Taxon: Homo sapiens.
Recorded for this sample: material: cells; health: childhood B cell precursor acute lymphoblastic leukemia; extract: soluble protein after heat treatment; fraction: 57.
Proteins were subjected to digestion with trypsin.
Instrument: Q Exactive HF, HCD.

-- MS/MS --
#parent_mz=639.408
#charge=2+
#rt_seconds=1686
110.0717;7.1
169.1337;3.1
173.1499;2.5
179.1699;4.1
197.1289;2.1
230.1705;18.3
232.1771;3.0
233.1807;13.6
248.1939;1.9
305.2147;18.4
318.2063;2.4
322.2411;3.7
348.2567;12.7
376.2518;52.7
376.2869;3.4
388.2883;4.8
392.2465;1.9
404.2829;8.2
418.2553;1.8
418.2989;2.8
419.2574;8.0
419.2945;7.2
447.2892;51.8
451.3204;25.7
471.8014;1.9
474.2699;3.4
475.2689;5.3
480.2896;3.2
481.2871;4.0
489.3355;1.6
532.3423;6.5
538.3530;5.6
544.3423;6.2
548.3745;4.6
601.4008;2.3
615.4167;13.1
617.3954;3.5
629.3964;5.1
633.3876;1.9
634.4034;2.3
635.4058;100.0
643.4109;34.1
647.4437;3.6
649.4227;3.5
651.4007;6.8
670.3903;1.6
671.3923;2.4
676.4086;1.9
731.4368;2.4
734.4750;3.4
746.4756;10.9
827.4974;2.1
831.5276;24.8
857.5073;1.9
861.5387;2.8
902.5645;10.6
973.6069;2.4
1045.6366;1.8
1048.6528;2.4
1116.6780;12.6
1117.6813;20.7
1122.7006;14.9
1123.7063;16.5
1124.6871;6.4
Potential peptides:
#1 [TMTpro]-AAPVPSK[TMTpro] | 99%
Chemical formula: C46[13C]14H102N10[15N]4O15
Monoisotopic mass: 1276.8000 Da
Matched intensity: 61%
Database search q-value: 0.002
From protein: Inactive tyrosine-protein kinase PRAG1 (PRAG1, Q86YV5)
Organism: Homo sapiens
Neutral mass: 1276.801 Da
Annotation: [(169.1337, "internal-PV-CO"), (197.1289, "internal-PV"), (305.2147, "intact tag"), (348.2567, "a1"), (376.2518, "b1"), (419.2945, "a2"), (447.2892, "b2"), (451.3204, "y1"), (538.3530, "y2"), (544.3423, "b3"), (615.4167, "a4"), (617.3954, "y3-H2O"), (635.4058, "y3"), (643.4109, "b4"), (734.4750, "y4"), (827.4974, "b6"), (831.5276, "y5"), (902.5645, "y6")]